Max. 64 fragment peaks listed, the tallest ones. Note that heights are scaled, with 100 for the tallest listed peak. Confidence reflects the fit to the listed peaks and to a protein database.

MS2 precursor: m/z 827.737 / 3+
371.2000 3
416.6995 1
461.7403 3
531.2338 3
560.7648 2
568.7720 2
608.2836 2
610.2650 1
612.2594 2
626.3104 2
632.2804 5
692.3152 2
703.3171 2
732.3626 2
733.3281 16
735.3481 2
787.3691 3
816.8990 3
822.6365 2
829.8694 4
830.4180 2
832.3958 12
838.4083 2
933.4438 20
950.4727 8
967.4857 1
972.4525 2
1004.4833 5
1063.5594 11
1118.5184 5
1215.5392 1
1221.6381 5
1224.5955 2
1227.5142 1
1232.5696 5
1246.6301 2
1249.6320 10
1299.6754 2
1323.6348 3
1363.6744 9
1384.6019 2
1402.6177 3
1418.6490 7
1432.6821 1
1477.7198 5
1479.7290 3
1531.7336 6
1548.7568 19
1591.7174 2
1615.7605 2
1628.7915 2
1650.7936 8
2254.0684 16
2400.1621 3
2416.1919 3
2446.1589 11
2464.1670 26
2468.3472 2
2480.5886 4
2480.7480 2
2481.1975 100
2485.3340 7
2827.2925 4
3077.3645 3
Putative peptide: VGAPM(+15.99)HDLLLWNNATVTTC(+57.02)HSK
Reliability: 90%
Next best: VGAP(+15.99)MHDLLLWNNATVTTC(+57.02)HSK (5%)
Too few site-determining ions to place the modification firmly.
Intensity explained: 68%; Backbone bonds with an ion: 12 of 21; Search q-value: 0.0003; Species: Mus musculus; Termini: one end was not made by the enzyme; Residues whose order the peaks leave open: V1-A3, P4-L9, H20-K22
Annotated peaks, taking the likeliest candidate: precursor+ = 2481.1975; y8+ = 933.4438; b14+ = 1548.7568; y19+ = 2254.0684; y6+ = 733.3281; y7+ = 832.3958; b10+ = 1063.5594; b11+ = 1249.6320; b12+ = 1363.6744; b9+ = 950.4727; y12+ = 1418.6490; y13+ = 1531.7336; y5+ = 632.2804; b13+ = 1477.7198; y9+ = 1004.4833; y10+ = 1118.5184; y11+ = 1232.5696; a11+ = 1221.6381; y3+ = 371.2000; y4+ = 531.2338; b15-NH3++ = 816.8990; b12-CH4SO+ = 1299.6754; b18-NH3++ = 967.4857; internal PM(+15.99)HDL = 610.2650; y7++ = 416.6995; y11-NH3+ = 1215.5392

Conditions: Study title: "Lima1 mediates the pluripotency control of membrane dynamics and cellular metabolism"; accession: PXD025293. Sample from Mus musculus. The sample: treatment: proximity-dependent biotinylation of Lima1 interactors; extract: anti-biotin antibody enrichment of biotinylated peptides. Digestion: trypsin. Acquisition was done on timsTOF Pro. Charge deconvolution was applied to those fragments whose charge was readable.